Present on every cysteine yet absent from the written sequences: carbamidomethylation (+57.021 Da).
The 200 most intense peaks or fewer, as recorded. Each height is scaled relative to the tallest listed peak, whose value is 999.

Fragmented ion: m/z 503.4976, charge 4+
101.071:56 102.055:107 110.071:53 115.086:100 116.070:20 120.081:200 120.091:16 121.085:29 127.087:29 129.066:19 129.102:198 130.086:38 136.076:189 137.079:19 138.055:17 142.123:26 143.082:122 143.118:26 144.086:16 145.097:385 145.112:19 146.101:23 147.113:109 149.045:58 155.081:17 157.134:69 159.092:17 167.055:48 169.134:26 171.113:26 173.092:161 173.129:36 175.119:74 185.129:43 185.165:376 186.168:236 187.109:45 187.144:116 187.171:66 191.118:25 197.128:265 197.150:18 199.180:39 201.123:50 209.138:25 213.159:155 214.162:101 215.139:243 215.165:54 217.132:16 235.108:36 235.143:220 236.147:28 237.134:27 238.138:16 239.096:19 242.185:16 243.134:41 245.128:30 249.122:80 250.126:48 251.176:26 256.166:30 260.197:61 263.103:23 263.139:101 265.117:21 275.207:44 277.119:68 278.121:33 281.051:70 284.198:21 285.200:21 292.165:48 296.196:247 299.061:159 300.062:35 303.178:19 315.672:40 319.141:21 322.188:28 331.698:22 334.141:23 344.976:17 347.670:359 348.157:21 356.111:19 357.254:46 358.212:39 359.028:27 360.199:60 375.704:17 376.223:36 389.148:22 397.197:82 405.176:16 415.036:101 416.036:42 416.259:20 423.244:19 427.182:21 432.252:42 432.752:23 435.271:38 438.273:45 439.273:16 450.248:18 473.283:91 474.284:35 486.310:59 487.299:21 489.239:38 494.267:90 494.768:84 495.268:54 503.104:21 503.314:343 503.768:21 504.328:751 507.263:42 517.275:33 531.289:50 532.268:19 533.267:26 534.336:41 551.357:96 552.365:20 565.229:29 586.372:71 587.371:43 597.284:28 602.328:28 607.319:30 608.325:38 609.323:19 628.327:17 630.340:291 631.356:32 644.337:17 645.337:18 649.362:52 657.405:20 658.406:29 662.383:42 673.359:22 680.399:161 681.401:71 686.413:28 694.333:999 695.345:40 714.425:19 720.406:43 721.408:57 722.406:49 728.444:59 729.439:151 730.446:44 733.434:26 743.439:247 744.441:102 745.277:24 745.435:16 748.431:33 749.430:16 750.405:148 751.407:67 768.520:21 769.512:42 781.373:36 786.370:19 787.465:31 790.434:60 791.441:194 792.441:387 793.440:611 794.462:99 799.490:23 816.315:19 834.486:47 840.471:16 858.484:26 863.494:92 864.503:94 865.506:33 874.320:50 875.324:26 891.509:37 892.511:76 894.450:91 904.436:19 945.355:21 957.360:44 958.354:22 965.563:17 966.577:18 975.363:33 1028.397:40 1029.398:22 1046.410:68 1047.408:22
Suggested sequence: TADVDHDYETAIELYKK, 90%
Mass error: +1.5 ppm | Bond coverage: 7 of 16 | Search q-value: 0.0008 | Neutral mass: 2009.961 Da | Order not fixed by the main ion series: T1-A2, D3-E9, T10-I12
Peak assignments: 147.11 -> y1; 275.21 -> y2; 438.27 -> y3; 551.36 -> y4; 680.40 -> y5; 965.56 -> y8; 173.09 -> b2; 1046.41 -> b9; 129.10 -> y1-H2O; 130.09 -> y1-NH3; 534.34 -> y4-NH3; 662.38 -> y5-H2O; 331.70 -> y5-H2O++; 155.08 -> b2-H2O; 1028.40 -> b9-H2O; 565.23 -> b10-H2O++; 145.10 -> a2; 102.06 -> imm E; 110.07 -> imm H; 136.08 -> imm Y; 137.08 -> imm Y 13C; 146.10 -> a2 13C; 439.27 -> y3 13C; 552.37 -> y4 13C; 681.40 -> y5 13C; 1029.40 -> b9-H2O 13C; 1047.41 -> b9 13C
Probable co-eluting peptide: LTVPM[Oxidation]FQR, 2+, precursor 504.27. Ions: 175.12 -> y1; 215.14 -> b2; 303.18 -> y2; 450.25 -> y3; 597.28 -> y4; 694.33 -> y5; 894.45 -> y7

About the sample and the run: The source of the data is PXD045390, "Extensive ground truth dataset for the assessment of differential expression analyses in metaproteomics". Protease: trypsin. Peptides were fragmented with HCD and the spectra were recorded on Orbitrap Exploris 480.